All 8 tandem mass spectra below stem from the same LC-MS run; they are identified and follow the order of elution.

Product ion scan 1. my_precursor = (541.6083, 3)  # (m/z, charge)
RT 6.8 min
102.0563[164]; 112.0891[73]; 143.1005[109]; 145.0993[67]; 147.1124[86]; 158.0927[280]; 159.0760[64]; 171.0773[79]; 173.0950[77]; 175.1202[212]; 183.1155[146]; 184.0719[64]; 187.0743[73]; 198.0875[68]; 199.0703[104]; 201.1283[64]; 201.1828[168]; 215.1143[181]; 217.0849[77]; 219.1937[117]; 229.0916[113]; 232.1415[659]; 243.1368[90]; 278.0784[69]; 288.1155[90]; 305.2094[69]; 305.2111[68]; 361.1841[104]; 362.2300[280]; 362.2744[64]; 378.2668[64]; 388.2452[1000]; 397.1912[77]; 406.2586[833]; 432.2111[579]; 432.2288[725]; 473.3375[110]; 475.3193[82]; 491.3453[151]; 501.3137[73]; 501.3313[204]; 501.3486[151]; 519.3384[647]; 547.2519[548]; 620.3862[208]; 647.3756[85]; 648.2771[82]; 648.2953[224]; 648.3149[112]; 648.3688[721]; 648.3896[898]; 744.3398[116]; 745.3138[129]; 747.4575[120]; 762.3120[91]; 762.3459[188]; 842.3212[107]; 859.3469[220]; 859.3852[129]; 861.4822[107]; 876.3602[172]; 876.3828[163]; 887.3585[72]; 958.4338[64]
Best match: (+304.21)-TIEVNNTDAEGR
Reliability: high, 99%
Runners-up: -
Annotated peaks:
102.0563[164] <Imm-E>; 112.0891[73] <?>; 143.1005[109] <?>; 145.0993[67] <?>; 147.1124[86] <?>; 158.0927[280] <y1-NH3>; 159.0760[64] <?>; 171.0773[79] <?>; 173.0950[77] <?>; 175.1202[212] <y1>; 183.1155[146] <?>; 184.0719[64] <?>; 187.0743[73] <?>; 198.0875[68] <?>; 199.0703[104] <?>; 201.1283[64] <?>; 201.1828[168] <?>; 215.1143[181] <y2-NH3>; 217.0849[77] <?>; 219.1937[117] <?>; 229.0916[113] <int(NN)>; 232.1415[659] <y2>; 243.1368[90] <int(IE)>; 278.0784[69] <?>; 288.1155[90] <?>; 305.2094[69] <?>; 305.2111[68] <intact tag>; 361.1841[104] <y3>; 362.2300[280] <?>; 362.2744[64] <?>; 378.2668[64] <a1>; 388.2452[1000] <?>; 397.1912[77] <?>; 406.2586[833] <b1>; 432.2111[579] <?>; 432.2288[725] <?>; 473.3375[110] <?>; 475.3193[82] <?>; 491.3453[151] <a2>; 501.3137[73] <?>; 501.3313[204] <b2-H2O>; 501.3486[151] <?>; 519.3384[647] <b2>; 547.2519[548] <y5>; 620.3862[208] <a3>; 647.3756[85] <?>; 648.2771[82] <?>; 648.2953[224] <y6>; 648.3149[112] <?>; 648.3688[721] <?>; 648.3896[898] <b3>; 744.3398[116] <y7-H2O>; 745.3138[129] <y7-NH3>; 747.4575[120] <b4>; 762.3120[91] <?>; 762.3459[188] <y7>; 842.3212[107] <?>; 859.3469[220] <y8-NH3>; 859.3852[129] <?>; 861.4822[107] <?>; 876.3602[172] <?>; 876.3828[163] <y8>; 887.3585[72] <?>; 958.4338[64] <y9-NH3>

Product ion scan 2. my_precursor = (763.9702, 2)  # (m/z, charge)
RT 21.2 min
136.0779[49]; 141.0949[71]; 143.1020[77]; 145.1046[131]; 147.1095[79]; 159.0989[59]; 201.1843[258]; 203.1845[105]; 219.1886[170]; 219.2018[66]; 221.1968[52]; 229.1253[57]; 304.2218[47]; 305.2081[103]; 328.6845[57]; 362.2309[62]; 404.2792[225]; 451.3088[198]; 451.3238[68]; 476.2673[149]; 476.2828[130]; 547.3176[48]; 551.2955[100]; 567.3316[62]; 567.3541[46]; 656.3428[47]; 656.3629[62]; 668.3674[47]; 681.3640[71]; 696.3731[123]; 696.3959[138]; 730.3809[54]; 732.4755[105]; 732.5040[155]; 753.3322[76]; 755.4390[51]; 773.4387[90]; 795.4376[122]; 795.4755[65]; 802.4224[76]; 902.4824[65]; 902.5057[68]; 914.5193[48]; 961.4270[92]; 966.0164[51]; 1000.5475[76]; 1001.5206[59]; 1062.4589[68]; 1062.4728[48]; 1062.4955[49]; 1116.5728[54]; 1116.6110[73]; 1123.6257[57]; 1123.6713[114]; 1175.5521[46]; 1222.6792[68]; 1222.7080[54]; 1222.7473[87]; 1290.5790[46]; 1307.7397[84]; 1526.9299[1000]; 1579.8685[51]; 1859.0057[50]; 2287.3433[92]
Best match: (+304.21)-VYEVPALK(+304.21)
Reliability: fairly high, 90%
Runners-up: -
Annotated peaks:
136.0779[49] <Imm-Y>; 141.0949[71] <?>; 143.1020[77] <?>; 145.1046[131] <?>; 147.1095[79] <?>; 159.0989[59] <?>; 201.1843[258] <?>; 203.1845[105] <?>; 219.1886[170] <?>; 219.2018[66] <?>; 221.1968[52] <?>; 229.1253[57] <?>; 304.2218[47] <?>; 305.2081[103] <?>; 328.6845[57] <?>; 362.2309[62] <?>; 404.2792[225] <b1>; 451.3088[198] <?>; 451.3238[68] <y1>; 476.2673[149] <?>; 476.2828[130] <?>; 547.3176[48] <?>; 551.2955[100] <?>; 567.3316[62] <?>; 567.3541[46] <b2>; 656.3428[47] <?>; 656.3629[62] <?>; 668.3674[47] <?>; 681.3640[71] <?>; 696.3731[123] <?>; 696.3959[138] <b3>; 730.3809[54] <?>; 732.4755[105] <?>; 732.5040[155] <y4>; 753.3322[76] <?>; 755.4390[51] <?>; 773.4387[90] <?>; 795.4376[122] <?>; 795.4755[65] <b4>; 802.4224[76] <?>; 902.4824[65] <?>; 902.5057[68] <?>; 914.5193[48] <?>; 961.4270[92] <?>; 966.0164[51] <?>; 1000.5475[76] <?>; 1001.5206[59] <?>; 1062.4589[68] <?>; 1062.4728[48] <?>; 1062.4955[49] <?>; 1116.5728[54] <?>; 1116.6110[73] <?>; 1123.6257[57] <?>; 1123.6713[114] <y7>; 1175.5521[46] <?>; 1222.6792[68] <?>; 1222.7080[54] <?>; 1222.7473[87] <?>; 1290.5790[46] <?>; 1307.7397[84] <?>; 1526.9299[1000] <?>; 1579.8685[51] <?>; 1859.0057[50] <?>; 2287.3433[92] <?>

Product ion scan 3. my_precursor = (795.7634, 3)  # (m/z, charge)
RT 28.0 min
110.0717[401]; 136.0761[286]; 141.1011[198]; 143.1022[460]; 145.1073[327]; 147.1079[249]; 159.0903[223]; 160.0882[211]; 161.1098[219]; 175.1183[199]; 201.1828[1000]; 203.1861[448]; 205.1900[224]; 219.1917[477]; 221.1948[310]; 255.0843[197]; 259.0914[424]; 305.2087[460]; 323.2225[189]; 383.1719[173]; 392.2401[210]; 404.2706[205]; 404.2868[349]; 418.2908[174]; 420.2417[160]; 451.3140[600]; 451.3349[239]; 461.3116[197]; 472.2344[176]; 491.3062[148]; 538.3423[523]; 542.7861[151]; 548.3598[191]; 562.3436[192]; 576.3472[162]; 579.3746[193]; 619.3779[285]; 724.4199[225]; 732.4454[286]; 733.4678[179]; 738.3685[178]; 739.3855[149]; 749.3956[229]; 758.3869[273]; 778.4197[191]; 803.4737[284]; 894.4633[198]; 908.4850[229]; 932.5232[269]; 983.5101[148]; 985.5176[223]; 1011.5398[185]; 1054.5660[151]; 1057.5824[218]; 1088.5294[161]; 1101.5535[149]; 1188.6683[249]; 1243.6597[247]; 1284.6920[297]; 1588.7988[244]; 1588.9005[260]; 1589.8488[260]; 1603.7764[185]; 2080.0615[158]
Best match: (+304.21)-VSAGLAENQSLSEAWSK(+304.21)
Reliability: high, 99%
Runners-up: -
Annotated peaks:
110.0717[401] <?>; 136.0761[286] <?>; 141.1011[198] <?>; 143.1022[460] <?>; 145.1073[327] <?>; 147.1079[249] <?>; 159.0903[223] <Imm-W>; 160.0882[211] <?>; 161.1098[219] <?>; 175.1183[199] <?>; 201.1828[1000] <?>; 203.1861[448] <?>; 205.1900[224] <?>; 219.1917[477] <?>; 221.1948[310] <?>; 255.0843[197] <?>; 259.0914[424] <?>; 305.2087[460] <intact tag>; 323.2225[189] <?>; 383.1719[173] <?>; 392.2401[210] <?>; 404.2706[205] <b1>; 404.2868[349] <?>; 418.2908[174] <?>; 420.2417[160] <?>; 451.3140[600] <y1>; 451.3349[239] <?>; 461.3116[197] <?>; 472.2344[176] <?>; 491.3062[148] <b2>; 538.3423[523] <y2>; 542.7861[151] <?>; 548.3598[191] <?>; 562.3436[192] <b3>; 576.3472[162] <?>; 579.3746[193] <?>; 619.3779[285] <?>; 724.4199[225] <y3>; 732.4454[286] <b5>; 733.4678[179] <?>; 738.3685[178] <?>; 739.3855[149] <?>; 749.3956[229] <?>; 758.3869[273] <?>; 778.4197[191] <y4-NH3>; 803.4737[284] <b6>; 894.4633[198] <?>; 908.4850[229] <?>; 932.5232[269] <b7>; 983.5101[148] <?>; 985.5176[223] <?>; 1011.5398[185] <y6>; 1054.5660[151] <?>; 1057.5824[218] <?>; 1088.5294[161] <?>; 1101.5535[149] <?>; 1188.6683[249] <?>; 1243.6597[247] <?>; 1284.6920[297] <?>; 1588.7988[244] <?>; 1588.9005[260] <?>; 1589.8488[260] <?>; 1603.7764[185] <?>; 2080.0615[158] <?>

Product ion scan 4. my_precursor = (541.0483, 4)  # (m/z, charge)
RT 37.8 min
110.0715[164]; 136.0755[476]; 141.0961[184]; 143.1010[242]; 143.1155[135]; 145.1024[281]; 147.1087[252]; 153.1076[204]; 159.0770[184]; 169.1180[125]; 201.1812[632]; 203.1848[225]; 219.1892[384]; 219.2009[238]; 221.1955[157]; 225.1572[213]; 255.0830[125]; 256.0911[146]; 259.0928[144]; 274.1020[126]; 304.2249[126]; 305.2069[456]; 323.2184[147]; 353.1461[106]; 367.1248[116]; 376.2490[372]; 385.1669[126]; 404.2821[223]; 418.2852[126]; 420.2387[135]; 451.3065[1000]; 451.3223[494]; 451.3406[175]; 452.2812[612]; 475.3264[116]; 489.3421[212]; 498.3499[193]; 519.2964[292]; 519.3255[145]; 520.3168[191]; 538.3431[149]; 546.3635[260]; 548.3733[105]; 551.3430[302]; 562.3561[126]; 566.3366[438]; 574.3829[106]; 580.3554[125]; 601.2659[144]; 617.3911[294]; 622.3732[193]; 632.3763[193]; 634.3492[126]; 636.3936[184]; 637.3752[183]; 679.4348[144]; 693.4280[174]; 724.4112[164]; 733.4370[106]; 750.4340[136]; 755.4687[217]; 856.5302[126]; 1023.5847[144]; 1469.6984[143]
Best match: (+304.21)-FVAQGESLLTSSADK(+304.21)
Reliability: high, 99%
Runners-up: -
Annotated peaks:
110.0715[164] <?>; 136.0755[476] <?>; 141.0961[184] <?>; 143.1010[242] <?>; 143.1155[135] <?>; 145.1024[281] <?>; 147.1087[252] <?>; 153.1076[204] <?>; 159.0770[184] <?>; 169.1180[125] <?>; 201.1812[632] <?>; 203.1848[225] <?>; 219.1892[384] <?>; 219.2009[238] <?>; 221.1955[157] <?>; 225.1572[213] <?>; 255.0830[125] <?>; 256.0911[146] <?>; 259.0928[144] <?>; 274.1020[126] <?>; 304.2249[126] <?>; 305.2069[456] <intact tag>; 323.2184[147] <?>; 353.1461[106] <?>; 367.1248[116] <?>; 376.2490[372] <?>; 385.1669[126] <?>; 404.2821[223] <?>; 418.2852[126] <?>; 420.2387[135] <?>; 451.3065[1000] <?>; 451.3223[494] <y1>; 451.3406[175] <?>; 452.2812[612] <b1>; 475.3264[116] <?>; 489.3421[212] <?>; 498.3499[193] <?>; 519.2964[292] <?>; 519.3255[145] <?>; 520.3168[191] <?>; 538.3431[149] <?>; 546.3635[260] <?>; 548.3733[105] <?>; 551.3430[302] <b2>; 562.3561[126] <?>; 566.3366[438] <y2>; 574.3829[106] <?>; 580.3554[125] <?>; 601.2659[144] <?>; 617.3911[294] <?>; 622.3732[193] <b3>; 632.3763[193] <?>; 634.3492[126] <?>; 636.3936[184] <?>; 637.3752[183] <y3>; 679.4348[144] <?>; 693.4280[174] <?>; 724.4112[164] <y4>; 733.4370[106] <?>; 750.4340[136] <b4>; 755.4687[217] <?>; 856.5302[126] <?>; 1023.5847[144] <?>; 1469.6984[143] <?>

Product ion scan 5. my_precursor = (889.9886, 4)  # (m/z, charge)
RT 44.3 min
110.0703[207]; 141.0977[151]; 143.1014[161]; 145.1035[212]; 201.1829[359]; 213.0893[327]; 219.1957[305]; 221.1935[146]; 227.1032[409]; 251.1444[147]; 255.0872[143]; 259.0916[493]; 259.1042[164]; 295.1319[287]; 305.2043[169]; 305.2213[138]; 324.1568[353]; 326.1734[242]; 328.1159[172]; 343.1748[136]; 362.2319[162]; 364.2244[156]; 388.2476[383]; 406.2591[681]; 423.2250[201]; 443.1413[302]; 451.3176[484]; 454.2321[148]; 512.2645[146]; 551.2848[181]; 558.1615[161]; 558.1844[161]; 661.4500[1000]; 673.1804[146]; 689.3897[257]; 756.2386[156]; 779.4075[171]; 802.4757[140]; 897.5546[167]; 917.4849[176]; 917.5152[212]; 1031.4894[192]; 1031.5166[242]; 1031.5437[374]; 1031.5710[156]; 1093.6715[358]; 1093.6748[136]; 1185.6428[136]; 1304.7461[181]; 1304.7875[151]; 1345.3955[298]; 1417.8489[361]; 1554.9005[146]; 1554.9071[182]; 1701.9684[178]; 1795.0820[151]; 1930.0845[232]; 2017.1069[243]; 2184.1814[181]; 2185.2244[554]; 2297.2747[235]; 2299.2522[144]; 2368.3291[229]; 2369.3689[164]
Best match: (+304.21)-TPWIDNPEFEDDPDLYVLK(+304.21)PIK(+304.21)
Reliability: fairly high, 90%
Runners-up: -
Annotated peaks:
110.0703[207] <?>; 141.0977[151] <?>; 143.1014[161] <?>; 145.1035[212] <?>; 201.1829[359] <?>; 213.0893[327] <?>; 219.1957[305] <?>; 221.1935[146] <?>; 227.1032[409] <?>; 251.1444[147] <?>; 255.0872[143] <?>; 259.0916[493] <?>; 259.1042[164] <?>; 295.1319[287] <?>; 305.2043[169] <?>; 305.2213[138] <?>; 324.1568[353] <?>; 326.1734[242] <?>; 328.1159[172] <int(DDP)>; 343.1748[136] <?>; 362.2319[162] <?>; 364.2244[156] <?>; 388.2476[383] <?>; 406.2591[681] <b1>; 423.2250[201] <?>; 443.1413[302] <int(DDPD)>; 451.3176[484] <y1>; 454.2321[148] <?>; 512.2645[146] <?>; 551.2848[181] <?>; 558.1615[161] <?>; 558.1844[161] <?>; 661.4500[1000] <y3>; 673.1804[146] <?>; 689.3897[257] <b3>; 756.2386[156] <?>; 779.4075[171] <?>; 802.4757[140] <b4>; 897.5546[167] <?>; 917.4849[176] <?>; 917.5152[212] <?>; 1031.4894[192] <?>; 1031.5166[242] <?>; 1031.5437[374] <b6>; 1031.5710[156] <?>; 1093.6715[358] <?>; 1093.6748[136] <?>; 1185.6428[136] <?>; 1304.7461[181] <?>; 1304.7875[151] <?>; 1345.3955[298] <?>; 1417.8489[361] <?>; 1554.9005[146] <?>; 1554.9071[182] <?>; 1701.9684[178] <?>; 1795.0820[151] <?>; 1930.0845[232] <?>; 2017.1069[243] <?>; 2184.1814[181] <?>; 2185.2244[554] <?>; 2297.2747[235] <?>; 2299.2522[144] <?>; 2368.3291[229] <?>; 2369.3689[164] <?>

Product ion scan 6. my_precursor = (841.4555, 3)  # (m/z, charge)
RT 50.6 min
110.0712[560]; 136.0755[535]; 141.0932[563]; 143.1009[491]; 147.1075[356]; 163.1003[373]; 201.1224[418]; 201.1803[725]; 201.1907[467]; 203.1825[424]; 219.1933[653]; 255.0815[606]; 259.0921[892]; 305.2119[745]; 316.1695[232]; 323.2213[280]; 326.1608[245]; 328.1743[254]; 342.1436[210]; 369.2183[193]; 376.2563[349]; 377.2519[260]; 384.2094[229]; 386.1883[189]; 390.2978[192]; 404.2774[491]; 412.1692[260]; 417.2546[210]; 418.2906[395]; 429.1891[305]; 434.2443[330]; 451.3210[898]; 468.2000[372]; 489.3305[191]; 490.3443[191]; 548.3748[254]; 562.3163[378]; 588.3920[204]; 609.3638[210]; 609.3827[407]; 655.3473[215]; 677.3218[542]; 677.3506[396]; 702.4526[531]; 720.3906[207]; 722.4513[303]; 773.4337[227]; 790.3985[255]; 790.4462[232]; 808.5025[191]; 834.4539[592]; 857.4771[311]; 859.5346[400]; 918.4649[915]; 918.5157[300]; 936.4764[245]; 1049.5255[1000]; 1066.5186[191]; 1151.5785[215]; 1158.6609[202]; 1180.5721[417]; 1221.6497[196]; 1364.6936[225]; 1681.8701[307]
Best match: (+304.21)-EQDIQMMLAAEVHLGTK(+304.21)
Reliability: high, 99%
Runners-up: -
Annotated peaks:
110.0712[560] <Imm-H>; 136.0755[535] <?>; 141.0932[563] <?>; 143.1009[491] <?>; 147.1075[356] <?>; 163.1003[373] <?>; 201.1224[418] <?>; 201.1803[725] <?>; 201.1907[467] <?>; 203.1825[424] <?>; 219.1933[653] <?>; 255.0815[606] <?>; 259.0921[892] <?>; 305.2119[745] <intact tag>; 316.1695[232] <int(MLA)>; 323.2213[280] <?>; 326.1608[245] <?>; 328.1743[254] <?>; 342.1436[210] <?>; 369.2183[193] <?>; 376.2563[349] <?>; 377.2519[260] <?>; 384.2094[229] <?>; 386.1883[189] <?>; 390.2978[192] <?>; 404.2774[491] <?>; 412.1692[260] <?>; 417.2546[210] <?>; 418.2906[395] <?>; 429.1891[305] <?>; 434.2443[330] <?>; 451.3210[898] <y1>; 468.2000[372] <?>; 489.3305[191] <?>; 490.3443[191] <?>; 548.3748[254] <?>; 562.3163[378] <b2>; 588.3920[204] <?>; 609.3638[210] <?>; 609.3827[407] <?>; 655.3473[215] <?>; 677.3218[542] <?>; 677.3506[396] <b3>; 702.4526[531] <?>; 720.3906[207] <?>; 722.4513[303] <?>; 773.4337[227] <?>; 790.3985[255] <?>; 790.4462[232] <?>; 808.5025[191] <?>; 834.4539[592] <?>; 857.4771[311] <?>; 859.5346[400] <y5>; 918.4649[915] <?>; 918.5157[300] <?>; 936.4764[245] <?>; 1049.5255[1000] <b6>; 1066.5186[191] <?>; 1151.5785[215] <?>; 1158.6609[202] <?>; 1180.5721[417] <b7>; 1221.6497[196] <?>; 1364.6936[225] <b9>; 1681.8701[307] <?>

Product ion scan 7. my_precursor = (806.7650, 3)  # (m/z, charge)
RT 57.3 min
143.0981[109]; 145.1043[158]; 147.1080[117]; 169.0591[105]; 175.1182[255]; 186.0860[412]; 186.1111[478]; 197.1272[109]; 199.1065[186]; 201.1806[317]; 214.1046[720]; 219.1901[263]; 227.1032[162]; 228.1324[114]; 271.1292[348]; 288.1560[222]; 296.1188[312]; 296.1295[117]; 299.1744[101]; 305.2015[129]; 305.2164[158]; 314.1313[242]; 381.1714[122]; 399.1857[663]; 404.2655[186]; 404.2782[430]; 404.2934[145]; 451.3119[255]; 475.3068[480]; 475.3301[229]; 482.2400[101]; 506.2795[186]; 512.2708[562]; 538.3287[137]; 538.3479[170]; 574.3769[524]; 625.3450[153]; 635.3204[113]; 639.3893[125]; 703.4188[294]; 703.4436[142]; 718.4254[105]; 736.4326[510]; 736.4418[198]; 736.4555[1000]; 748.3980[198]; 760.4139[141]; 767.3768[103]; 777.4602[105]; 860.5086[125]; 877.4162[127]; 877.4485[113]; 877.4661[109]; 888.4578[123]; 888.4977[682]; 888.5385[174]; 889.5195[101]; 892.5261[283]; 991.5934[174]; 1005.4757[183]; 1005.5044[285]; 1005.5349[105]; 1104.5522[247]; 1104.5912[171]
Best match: (+304.21)-VAVEGQPESIVQEIETMVR
Reliability: high, 99%
Runners-up: -
Annotated peaks:
143.0981[109] <?>; 145.1043[158] <?>; 147.1080[117] <?>; 169.0591[105] <?>; 175.1182[255] <y1>; 186.0860[412] <?>; 186.1111[478] <?>; 197.1272[109] <?>; 199.1065[186] <?>; 201.1806[317] <?>; 214.1046[720] <?>; 219.1901[263] <?>; 227.1032[162] <?>; 228.1324[114] <?>; 271.1292[348] <?>; 288.1560[222] <?>; 296.1188[312] <?>; 296.1295[117] <?>; 299.1744[101] <?>; 305.2015[129] <?>; 305.2164[158] <?>; 314.1313[242] <int(PES)>; 381.1714[122] <?>; 399.1857[663] <?>; 404.2655[186] <?>; 404.2782[430] <b1>; 404.2934[145] <?>; 451.3119[255] <?>; 475.3068[480] <?>; 475.3301[229] <?>; 482.2400[101] <?>; 506.2795[186] <y4>; 512.2708[562] <?>; 538.3287[137] <?>; 538.3479[170] <?>; 574.3769[524] <b3>; 625.3450[153] <?>; 635.3204[113] <y5>; 639.3893[125] <?>; 703.4188[294] <b4>; 703.4436[142] <?>; 718.4254[105] <?>; 736.4326[510] <?>; 736.4418[198] <?>; 736.4555[1000] <?>; 748.3980[198] <y6>; 760.4139[141] <?>; 767.3768[103] <?>; 777.4602[105] <?>; 860.5086[125] <a6>; 877.4162[127] <?>; 877.4485[113] <y7>; 877.4661[109] <?>; 888.4578[123] <?>; 888.4977[682] <b6>; 888.5385[174] <?>; 889.5195[101] <?>; 892.5261[283] <?>; 991.5934[174] <?>; 1005.4757[183] <?>; 1005.5044[285] <y8>; 1005.5349[105] <?>; 1104.5522[247] <?>; 1104.5912[171] <y9>

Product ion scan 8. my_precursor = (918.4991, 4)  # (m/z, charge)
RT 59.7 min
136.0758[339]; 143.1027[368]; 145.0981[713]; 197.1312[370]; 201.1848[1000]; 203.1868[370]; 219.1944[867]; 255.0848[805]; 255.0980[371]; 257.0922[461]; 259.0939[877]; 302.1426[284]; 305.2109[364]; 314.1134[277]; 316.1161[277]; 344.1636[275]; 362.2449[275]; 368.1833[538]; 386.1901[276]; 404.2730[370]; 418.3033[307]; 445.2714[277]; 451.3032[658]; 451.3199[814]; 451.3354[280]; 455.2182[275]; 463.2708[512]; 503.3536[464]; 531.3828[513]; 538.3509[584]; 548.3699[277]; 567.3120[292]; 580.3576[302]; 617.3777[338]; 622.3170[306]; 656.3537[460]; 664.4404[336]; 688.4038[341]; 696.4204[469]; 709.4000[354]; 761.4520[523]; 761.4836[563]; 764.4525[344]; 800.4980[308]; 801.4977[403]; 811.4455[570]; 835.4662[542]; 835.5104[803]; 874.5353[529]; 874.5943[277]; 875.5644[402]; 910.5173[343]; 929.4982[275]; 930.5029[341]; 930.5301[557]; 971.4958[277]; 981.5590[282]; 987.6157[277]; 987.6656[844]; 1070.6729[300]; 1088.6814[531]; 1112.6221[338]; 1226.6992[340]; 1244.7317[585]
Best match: (+304.21)-VVNFAPIGLVNMLNNSGAIQTLEFDEEK(+304.21)
Reliability: fairly high, 90%
Runners-up: -
Annotated peaks:
136.0758[339] <?>; 143.1027[368] <?>; 145.0981[713] <?>; 197.1312[370] <?>; 201.1848[1000] <?>; 203.1868[370] <?>; 219.1944[867] <?>; 255.0848[805] <?>; 255.0980[371] <?>; 257.0922[461] <?>; 259.0939[877] <?>; 302.1426[284] <?>; 305.2109[364] <intact tag>; 314.1134[277] <?>; 316.1161[277] <?>; 344.1636[275] <?>; 362.2449[275] <?>; 368.1833[538] <?>; 386.1901[276] <?>; 404.2730[370] <b1>; 418.3033[307] <?>; 445.2714[277] <?>; 451.3032[658] <?>; 451.3199[814] <y1>; 451.3354[280] <?>; 455.2182[275] <?>; 463.2708[512] <?>; 503.3536[464] <b2>; 531.3828[513] <?>; 538.3509[584] <?>; 548.3699[277] <?>; 567.3120[292] <?>; 580.3576[302] <y2>; 617.3777[338] <?>; 622.3170[306] <?>; 656.3537[460] <?>; 664.4404[336] <?>; 688.4038[341] <?>; 696.4204[469] <?>; 709.4000[354] <y3>; 761.4520[523] <?>; 761.4836[563] <?>; 764.4525[344] <b4>; 800.4980[308] <?>; 801.4977[403] <?>; 811.4455[570] <?>; 835.4662[542] <?>; 835.5104[803] <b5>; 874.5353[529] <?>; 874.5943[277] <?>; 875.5644[402] <?>; 910.5173[343] <?>; 929.4982[275] <?>; 930.5029[341] <?>; 930.5301[557] <?>; 971.4958[277] <y5>; 981.5590[282] <?>; 987.6157[277] <?>; 987.6656[844] <?>; 1070.6729[300] <?>; 1088.6814[531] <?>; 1112.6221[338] <?>; 1226.6992[340] <?>; 1244.7317[585] <?>

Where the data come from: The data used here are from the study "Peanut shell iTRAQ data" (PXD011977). The sample derives from Arachis hypogaea. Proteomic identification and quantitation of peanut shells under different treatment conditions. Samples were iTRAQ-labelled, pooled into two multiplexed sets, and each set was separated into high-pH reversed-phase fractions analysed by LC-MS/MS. Sample details: run type: fraction series; material: shell; extract: high-pH reversed-phase peptide fraction; itraq channels: mixed treatment conditions. The digestion used trypsin. Tandem mass spectra were obtained on TripleTOF 5600.